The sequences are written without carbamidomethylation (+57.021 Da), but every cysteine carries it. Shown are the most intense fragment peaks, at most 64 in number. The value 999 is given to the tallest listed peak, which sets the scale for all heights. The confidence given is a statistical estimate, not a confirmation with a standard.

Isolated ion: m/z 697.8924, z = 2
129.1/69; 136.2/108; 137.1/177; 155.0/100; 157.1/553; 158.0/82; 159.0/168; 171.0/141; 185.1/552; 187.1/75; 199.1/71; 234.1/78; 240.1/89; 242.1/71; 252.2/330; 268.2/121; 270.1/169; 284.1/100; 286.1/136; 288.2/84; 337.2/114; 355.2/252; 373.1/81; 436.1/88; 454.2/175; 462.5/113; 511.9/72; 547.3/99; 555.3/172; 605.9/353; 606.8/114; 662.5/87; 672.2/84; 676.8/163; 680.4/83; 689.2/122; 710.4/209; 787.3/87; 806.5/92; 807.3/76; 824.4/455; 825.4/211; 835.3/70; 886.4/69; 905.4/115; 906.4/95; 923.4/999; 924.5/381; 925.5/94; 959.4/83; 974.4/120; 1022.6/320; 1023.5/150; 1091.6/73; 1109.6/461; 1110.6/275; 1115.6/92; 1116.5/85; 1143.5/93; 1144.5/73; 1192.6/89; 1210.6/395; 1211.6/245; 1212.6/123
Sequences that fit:
1. ALTSVVNYR(+10)EPK(+8) - 0.99
PTMs: a heavy SILAC label on R9 and a heavy SILAC label on K12 | Mass error: +1.3 ppm | Intensity explained: 73% | Bond coverage: 10 of 11 | Protein: Cullin-2 (CUL2, Q13617) | Residues: 371-382 | Organism: Homo sapiens | Order not shown by the fragments: R9-E10
Explained peaks: y1 155.0, y2 252.2, y4 547.3, y5 710.4, y6 824.4, y7 923.4, y7(2+) 462.5, y8 1022.6, y8(2+) 511.9, y9 1109.6, y9(2+) 555.3, y10 1210.6, y10(2+) 605.9, y11(2+) 662.5, b2 185.1, b3 286.1, b4 373.1, b10 1143.5, y1-H2O 137.1, y2-H2O 234.1, y9-H2O 1091.6, y10-H2O 1192.6, b3-H2O 268.2, b4-H2O 355.2, b5-H2O 454.2, a2 157.1, a10 1115.6, Imm-Y 136.2, y6 iso1 825.4, y7 iso1 924.5, y8 iso1 1023.5, y9 iso1 1110.6, b10 iso1 1144.5, y10 iso1 1211.6

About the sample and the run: Species sampled: Homo sapiens. Source instrument: Orbitrap Fusion. Fragment masses are of low resolution, good to about 0.5 m/z.